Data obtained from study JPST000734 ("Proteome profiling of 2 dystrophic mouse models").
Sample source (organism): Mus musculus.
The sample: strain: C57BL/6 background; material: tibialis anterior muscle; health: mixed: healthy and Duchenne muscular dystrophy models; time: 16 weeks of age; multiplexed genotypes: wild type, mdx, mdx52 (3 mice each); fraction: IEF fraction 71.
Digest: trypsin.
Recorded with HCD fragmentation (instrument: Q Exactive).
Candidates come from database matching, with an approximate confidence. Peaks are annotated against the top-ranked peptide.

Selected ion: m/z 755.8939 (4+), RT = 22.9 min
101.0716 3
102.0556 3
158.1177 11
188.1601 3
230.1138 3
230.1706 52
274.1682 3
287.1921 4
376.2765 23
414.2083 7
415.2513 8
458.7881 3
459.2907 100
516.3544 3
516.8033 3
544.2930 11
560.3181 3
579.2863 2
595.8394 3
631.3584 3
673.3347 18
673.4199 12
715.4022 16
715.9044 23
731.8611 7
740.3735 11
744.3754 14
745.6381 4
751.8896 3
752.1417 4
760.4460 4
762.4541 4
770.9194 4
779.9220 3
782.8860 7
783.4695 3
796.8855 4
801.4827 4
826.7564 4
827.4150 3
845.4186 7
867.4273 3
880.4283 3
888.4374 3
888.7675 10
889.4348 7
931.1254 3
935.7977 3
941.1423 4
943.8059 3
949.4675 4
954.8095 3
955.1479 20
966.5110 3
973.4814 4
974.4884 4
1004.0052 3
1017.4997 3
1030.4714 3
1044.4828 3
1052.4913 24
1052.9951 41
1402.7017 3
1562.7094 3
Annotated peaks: 376.28 [y1], 459.29 [y6++], 516.80 [y7++], 595.84 [y9++], 631.36 [y10++], 715.40 [y12++], 779.92 [y13++], 287.19 [b1], 415.25 [b2], 544.29 [b3], 673.33 [b4], 744.38 [b5], 845.42 [b6], 973.48 [b7], 731.86 [b11++], 880.43 [b14++], 1052.49 [b18++], 673.42 [y4-NH3], 801.48 [y5-NH3], 770.92 [y13-H2O++], 827.42 [b6-H2O], 230.11 [internal TQ], 101.07 [immonium Q], 102.06 [immonium E], 230.17 [cleaved tag], 715.90 [y12++ isotope], 974.49 [b7 isotope], 1053.00 [b18++ isotope]
ID: (+229.16)-GQEEATQTTMREPAATGDVQGTRK(+229.16) [99%]
PTMs: a TMT 6/10/11-plex tag on the N-terminus and a TMT 6/10/11-plex tag on K24
Calculated mass: 3019.5399 Da
Error: +2.2 ppm
Cleavages seen: 14 of 23
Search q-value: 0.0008
Protein: Xin actin-binding repeat-containing protein 1 (Xirp1, O70373)
Location: 170-193
Organism: Mus musculus
Precursor neutral mass: 3019.546 Da
Residues whose order the peaks leave open: T8-R11, P13-A14, T16-G17, V19-R23